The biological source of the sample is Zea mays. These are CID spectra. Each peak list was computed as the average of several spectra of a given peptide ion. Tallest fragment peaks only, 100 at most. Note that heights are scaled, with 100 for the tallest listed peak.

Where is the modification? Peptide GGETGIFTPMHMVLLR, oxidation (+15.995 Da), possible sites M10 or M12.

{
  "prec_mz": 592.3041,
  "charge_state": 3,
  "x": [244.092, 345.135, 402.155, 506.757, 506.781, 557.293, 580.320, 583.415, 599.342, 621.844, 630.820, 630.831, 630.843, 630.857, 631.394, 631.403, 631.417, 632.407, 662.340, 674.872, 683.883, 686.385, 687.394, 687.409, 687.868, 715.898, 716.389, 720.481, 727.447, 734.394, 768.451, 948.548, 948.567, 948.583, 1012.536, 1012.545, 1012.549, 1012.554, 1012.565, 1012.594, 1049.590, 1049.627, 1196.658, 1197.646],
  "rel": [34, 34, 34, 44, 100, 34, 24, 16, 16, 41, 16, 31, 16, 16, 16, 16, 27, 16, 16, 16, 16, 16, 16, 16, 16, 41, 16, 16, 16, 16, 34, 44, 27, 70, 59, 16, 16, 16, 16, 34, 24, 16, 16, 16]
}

Evidence: y5+ at 631.394 and y6+ at 768.451. Fits M10. Does not fit M12. Position of the modification: M10. Written out: GGETGIFTPM[+15.9949]HMVLLR.

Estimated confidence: 0.99
Peaks accounted for:
y8++: 506.781
y8-CH4SO+: 948.548
y10-H2O++: 621.844
y12++: 715.898
b3+: 244.092
b4+: 345.135
b5+: 402.155
y9++: 557.293
y6+: 768.451
y10++: 630.831
y9-CH4SO+: 1049.590
y5+: 631.394
b7+: 662.340
y12-CH4SO++: 683.883
y11++: 687.394
y12++ 13C: 716.389
y8+: 1012.545
y10-CH4SO+: 1196.658
y10-CH4SO+ 13C: 1197.646